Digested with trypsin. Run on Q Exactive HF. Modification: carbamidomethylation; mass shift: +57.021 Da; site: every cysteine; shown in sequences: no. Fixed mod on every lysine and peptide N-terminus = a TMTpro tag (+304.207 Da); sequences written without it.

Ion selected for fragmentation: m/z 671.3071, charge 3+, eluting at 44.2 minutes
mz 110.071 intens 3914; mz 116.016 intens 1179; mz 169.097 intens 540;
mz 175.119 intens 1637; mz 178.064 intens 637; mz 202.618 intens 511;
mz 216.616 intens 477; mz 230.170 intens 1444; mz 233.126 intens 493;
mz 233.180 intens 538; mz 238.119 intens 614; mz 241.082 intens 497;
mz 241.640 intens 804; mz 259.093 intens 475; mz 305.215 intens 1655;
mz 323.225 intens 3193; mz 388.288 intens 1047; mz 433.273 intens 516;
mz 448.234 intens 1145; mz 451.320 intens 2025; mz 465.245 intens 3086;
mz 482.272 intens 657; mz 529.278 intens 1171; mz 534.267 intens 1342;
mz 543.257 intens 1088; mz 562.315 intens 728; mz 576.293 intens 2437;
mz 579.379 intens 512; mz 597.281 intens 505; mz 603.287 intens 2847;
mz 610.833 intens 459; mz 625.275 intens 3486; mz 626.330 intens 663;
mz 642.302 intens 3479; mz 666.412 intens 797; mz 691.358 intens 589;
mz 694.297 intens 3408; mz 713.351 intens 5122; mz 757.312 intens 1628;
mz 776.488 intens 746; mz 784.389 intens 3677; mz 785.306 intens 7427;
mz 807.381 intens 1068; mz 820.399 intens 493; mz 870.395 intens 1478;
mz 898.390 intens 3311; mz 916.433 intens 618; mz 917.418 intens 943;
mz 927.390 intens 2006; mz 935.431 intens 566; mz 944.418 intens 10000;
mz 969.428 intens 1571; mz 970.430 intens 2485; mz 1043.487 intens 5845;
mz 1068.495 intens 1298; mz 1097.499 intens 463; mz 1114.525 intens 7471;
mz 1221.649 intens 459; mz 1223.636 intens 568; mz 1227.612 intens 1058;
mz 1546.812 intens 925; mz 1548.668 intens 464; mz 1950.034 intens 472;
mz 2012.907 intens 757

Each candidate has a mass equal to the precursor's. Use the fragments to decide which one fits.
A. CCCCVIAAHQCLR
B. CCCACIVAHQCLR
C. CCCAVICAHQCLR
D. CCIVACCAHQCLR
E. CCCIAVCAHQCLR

CCCIAVCAHQCLR, option E.

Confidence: firm, 99%
Assignments: y1 at 175.12; y3 at 448.23; y4 at 576.29; y5 at 713.35; y6 at 784.39; y7 at 944.42; y8 at 1043.49; y9 at 1114.53; y10 at 1227.61; b1 at 465.25; b2 at 625.28; b3 at 785.31; b4 at 898.39; b5 at 969.43; b6 at 1068.50; y7-NH3 at 927.39; y9-NH3 at 1097.50; a2 at 597.28; a3 at 757.31; a4 at 870.40; imm. H at 110.07; cleaved tag at 305.22